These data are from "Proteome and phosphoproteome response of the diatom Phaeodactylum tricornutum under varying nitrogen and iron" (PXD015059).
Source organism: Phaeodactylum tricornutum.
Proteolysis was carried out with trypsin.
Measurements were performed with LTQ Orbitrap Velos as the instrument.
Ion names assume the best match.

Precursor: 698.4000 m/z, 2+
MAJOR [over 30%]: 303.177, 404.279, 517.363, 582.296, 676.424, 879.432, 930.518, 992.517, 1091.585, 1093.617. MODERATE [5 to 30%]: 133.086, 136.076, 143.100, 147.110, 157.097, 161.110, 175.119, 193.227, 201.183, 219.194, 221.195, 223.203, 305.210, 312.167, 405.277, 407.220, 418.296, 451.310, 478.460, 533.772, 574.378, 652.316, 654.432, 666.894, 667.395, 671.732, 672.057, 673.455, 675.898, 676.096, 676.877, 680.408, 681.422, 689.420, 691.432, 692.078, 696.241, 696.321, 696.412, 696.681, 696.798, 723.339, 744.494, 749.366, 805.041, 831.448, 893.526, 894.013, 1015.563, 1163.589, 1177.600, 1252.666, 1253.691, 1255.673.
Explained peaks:
ion	m/z
y1	175.119
y2	303.177
y5	652.316
y6	723.339
y8	879.432
y9	992.517
b1	404.279
b2	517.363
b3	574.378
b4	673.455
b5	744.494
b8	1093.617
immonium Y	136.076
whole tag	305.210
Rank 1: (itraq8)-VLGVAGYEQR
Confidence in the match: 99%
Modified residues: an iTRAQ 8-plex tag on the N-terminus; Precursor mass error: +2.1 ppm; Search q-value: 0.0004; Taxon: Phaeodactylum tricornutum; Measured neutral mass: 1394.785 Da; Order not shown by the fragments: G6-E8